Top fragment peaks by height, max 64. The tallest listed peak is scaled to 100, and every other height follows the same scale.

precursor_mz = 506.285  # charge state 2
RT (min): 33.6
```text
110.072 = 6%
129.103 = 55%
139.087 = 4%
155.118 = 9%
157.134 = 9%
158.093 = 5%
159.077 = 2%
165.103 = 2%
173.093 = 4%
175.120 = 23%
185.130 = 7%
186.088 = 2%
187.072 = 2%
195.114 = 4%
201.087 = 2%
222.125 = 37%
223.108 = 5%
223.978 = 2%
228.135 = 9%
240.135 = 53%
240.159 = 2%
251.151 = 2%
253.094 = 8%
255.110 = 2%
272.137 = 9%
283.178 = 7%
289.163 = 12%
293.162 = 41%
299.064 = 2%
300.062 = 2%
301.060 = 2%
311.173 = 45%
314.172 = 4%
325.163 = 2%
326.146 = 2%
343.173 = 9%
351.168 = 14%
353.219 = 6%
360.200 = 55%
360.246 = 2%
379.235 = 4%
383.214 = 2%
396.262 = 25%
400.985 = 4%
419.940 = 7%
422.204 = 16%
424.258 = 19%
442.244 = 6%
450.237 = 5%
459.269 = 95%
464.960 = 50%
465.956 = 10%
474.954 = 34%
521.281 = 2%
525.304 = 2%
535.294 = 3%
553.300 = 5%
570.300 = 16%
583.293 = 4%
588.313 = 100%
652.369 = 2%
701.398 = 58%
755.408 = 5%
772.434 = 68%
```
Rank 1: [Gln->pyro-Glu]-QKALEVANR (99%)
Mods: cyclisation to pyroglutamate on the N-terminus
Cleavages seen: 7 of 8
From protein: Probable bifunctional dTTP/UTP pyrophosphatase/methyltransferase protein (ASMTL, O95671)
Protein positions: 64-72
Organism: Homo sapiens
Peaks accounted for: 175.12: y1+, 289.16: y2+, 360.20: y3+, 459.27: y4+, 588.31: y5+, 701.40: y6+, 772.43: y7+, 240.14: b2+, 311.17: b3+, 424.26: b4+, 553.30: b5+, 652.37: b6+, 158.09: y1-NH3+, 272.14: y2-NH3+, 343.17: y3-NH3+, 442.24: y4-NH3+, 570.30: y5-H2O+, 755.41: y7-NH3+, 222.13: b2-H2O+, 223.11: b2-NH3+, 293.16: b3-H2O+, 535.29: b5-H2O+, 283.18: a3+, 396.26: a4+, 525.30: a5+, 157.13: internal-AL-CO, 185.13: internal-AL, 186.09: internal-AN, 314.17: internal-ALE

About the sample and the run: Sample organism: Homo sapiens. The peptides come from proteins digested with trypsin. Which fragmentation method? HCD.